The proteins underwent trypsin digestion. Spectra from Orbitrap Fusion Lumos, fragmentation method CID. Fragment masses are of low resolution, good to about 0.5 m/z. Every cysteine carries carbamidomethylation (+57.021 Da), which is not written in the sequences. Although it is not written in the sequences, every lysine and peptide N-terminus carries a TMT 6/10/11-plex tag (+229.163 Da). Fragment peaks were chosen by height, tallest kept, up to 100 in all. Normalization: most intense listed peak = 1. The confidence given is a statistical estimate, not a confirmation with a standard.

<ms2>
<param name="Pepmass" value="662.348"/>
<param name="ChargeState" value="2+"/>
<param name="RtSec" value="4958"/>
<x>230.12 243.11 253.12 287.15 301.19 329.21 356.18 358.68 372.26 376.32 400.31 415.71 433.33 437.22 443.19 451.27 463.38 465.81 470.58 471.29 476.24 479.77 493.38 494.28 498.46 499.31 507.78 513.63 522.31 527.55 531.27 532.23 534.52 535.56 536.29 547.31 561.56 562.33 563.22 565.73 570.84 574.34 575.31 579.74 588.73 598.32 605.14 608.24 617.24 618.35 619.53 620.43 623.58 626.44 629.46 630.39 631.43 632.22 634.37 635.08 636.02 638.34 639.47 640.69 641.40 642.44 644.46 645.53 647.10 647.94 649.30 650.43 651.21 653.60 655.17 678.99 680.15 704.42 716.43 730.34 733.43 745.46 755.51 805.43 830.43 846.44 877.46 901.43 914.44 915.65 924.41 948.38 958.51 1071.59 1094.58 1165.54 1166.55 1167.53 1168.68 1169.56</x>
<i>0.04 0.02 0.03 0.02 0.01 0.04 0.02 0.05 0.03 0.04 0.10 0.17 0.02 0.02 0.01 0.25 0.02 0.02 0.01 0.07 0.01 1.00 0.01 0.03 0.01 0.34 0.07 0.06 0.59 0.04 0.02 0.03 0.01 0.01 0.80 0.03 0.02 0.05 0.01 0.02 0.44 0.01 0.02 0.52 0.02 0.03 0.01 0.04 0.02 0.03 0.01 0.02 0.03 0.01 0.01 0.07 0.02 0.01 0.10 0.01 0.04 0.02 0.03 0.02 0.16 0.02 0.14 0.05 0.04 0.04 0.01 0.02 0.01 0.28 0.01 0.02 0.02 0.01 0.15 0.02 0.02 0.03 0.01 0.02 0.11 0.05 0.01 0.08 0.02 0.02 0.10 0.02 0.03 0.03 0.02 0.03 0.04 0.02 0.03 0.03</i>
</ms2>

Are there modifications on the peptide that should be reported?
None to report.

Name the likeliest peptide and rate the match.
YSVHNAGISF
Reliability: 99%
Other contenders: none close

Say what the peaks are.
  253.12 y2
  415.71 b5++
  451.27 b6++
  479.77 b7++
  494.28 y5
  536.29 b8++
  570.84 b9-H2O++
  579.74 b9++
  608.24 y6
  653.60 precursor-H2O++
  716.43 b4
  745.46 y7
  830.43 b5
  901.43 b6
  958.51 b7
  1071.59 b8

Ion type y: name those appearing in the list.
y2, y5, y6 and y7.

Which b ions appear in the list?
b4, b5, b6, b7, b8 and b9.